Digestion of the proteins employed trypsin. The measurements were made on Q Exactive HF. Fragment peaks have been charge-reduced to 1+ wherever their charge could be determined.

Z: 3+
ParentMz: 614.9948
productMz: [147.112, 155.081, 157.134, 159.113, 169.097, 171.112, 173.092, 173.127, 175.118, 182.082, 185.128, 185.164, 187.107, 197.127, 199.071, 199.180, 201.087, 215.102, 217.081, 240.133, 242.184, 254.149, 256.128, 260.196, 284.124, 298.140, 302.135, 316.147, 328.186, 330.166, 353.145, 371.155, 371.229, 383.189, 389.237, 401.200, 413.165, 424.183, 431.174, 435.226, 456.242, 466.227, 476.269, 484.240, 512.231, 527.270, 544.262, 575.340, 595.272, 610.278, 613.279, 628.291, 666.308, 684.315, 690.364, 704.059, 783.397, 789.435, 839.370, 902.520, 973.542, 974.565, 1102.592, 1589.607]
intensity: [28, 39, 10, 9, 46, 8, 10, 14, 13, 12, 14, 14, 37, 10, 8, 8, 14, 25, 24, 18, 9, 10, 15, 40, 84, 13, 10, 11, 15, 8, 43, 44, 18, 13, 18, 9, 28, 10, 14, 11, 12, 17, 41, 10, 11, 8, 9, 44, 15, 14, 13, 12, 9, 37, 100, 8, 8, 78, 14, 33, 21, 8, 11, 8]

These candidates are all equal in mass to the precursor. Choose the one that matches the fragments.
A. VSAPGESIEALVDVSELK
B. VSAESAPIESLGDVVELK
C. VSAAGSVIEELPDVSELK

A, i.e. VSAPGESIEALVDVSELK. Looking at matched b and y ions, we get 12 for A, 4 for B and 7 for C.

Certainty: firm
Assigned peaks: y_1 at 147.112 | int. PG at 155.081 | int. AL-CO at 157.134 | a_2 at 159.113 | b_2-H2O at 169.097 | int. EA-CO at 173.092 | int. AL at 185.128 | b_2 at 187.107 | int. ES-H2O at 199.071 | int. EA at 201.087 | int. VD at 215.102 | int. ES at 217.081 | b_3-H2O at 240.133 | y_2-H2O at 242.184 | int. SAP at 256.128 | y_2 at 260.196 | int. PGE at 284.124 | int. VSE-H2O at 298.140 | int. DVS at 302.135 | int. VSE at 316.147 | int. LVD at 328.186 | int. ESI at 330.166 | int. PGES at 371.155 | y_3-H2O at 371.229 | y_3 at 389.237 | int. SIEA at 401.200 | int. DVSE at 431.174 | y_4 at 476.269 | int. PGESI at 484.240 | y_5 at 575.340 | b_7-H2O at 610.278 | int. PGESIE at 613.279 | b_7 at 628.291 | y_6 at 690.364 | y_7 at 789.435 | y_8 at 902.520 | y_9 at 973.542 | y_10 at 1102.592